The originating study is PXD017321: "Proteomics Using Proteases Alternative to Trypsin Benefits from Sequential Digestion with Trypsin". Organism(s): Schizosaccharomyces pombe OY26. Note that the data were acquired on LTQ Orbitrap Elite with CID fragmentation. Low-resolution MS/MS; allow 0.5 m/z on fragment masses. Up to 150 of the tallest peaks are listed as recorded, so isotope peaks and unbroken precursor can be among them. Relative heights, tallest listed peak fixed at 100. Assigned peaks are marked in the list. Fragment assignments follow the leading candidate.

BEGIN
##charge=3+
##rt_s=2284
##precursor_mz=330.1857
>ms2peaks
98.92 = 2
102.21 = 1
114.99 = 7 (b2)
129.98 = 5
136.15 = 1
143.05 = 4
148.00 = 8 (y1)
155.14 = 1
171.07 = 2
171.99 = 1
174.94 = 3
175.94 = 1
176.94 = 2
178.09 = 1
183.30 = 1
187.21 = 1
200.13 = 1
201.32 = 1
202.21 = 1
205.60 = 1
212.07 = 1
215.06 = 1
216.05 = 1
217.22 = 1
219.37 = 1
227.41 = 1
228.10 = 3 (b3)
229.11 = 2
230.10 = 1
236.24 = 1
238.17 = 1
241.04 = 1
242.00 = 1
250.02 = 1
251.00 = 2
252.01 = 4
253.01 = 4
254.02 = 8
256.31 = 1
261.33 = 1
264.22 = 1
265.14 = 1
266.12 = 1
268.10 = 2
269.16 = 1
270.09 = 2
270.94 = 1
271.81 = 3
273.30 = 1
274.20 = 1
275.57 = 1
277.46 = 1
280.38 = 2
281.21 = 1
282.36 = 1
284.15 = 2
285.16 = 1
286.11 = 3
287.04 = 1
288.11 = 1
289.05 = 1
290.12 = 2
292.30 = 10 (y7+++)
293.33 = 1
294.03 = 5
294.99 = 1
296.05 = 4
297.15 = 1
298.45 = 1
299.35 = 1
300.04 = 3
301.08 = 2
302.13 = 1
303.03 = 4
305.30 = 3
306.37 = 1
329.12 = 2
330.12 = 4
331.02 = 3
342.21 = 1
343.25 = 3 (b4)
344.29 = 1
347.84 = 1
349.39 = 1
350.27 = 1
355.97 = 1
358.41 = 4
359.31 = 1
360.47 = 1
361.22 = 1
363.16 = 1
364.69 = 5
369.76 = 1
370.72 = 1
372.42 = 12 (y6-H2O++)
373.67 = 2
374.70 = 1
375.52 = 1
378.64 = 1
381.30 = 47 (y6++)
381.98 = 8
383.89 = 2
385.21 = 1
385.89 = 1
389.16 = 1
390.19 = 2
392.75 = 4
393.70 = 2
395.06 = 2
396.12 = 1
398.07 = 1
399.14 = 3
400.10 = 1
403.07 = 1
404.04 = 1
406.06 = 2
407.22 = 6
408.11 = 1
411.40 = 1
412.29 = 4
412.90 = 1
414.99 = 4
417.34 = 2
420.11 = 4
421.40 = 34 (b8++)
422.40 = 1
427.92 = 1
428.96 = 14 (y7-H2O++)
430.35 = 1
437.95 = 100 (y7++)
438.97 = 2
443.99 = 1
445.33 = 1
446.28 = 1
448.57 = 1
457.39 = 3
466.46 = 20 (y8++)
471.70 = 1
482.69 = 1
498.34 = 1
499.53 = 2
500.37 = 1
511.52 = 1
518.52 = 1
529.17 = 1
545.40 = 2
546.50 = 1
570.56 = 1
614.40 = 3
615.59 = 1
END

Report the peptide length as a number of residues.
Its length is 9 residues.

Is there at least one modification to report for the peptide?
None.

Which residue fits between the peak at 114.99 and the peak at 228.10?
The residue matching the gap of 113.11 is leucine or isoleucine (L/I), residue mass 113.08.

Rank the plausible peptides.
{"GGIDKRTIE": "99%"}

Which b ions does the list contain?
b2, b3, b4 and b8.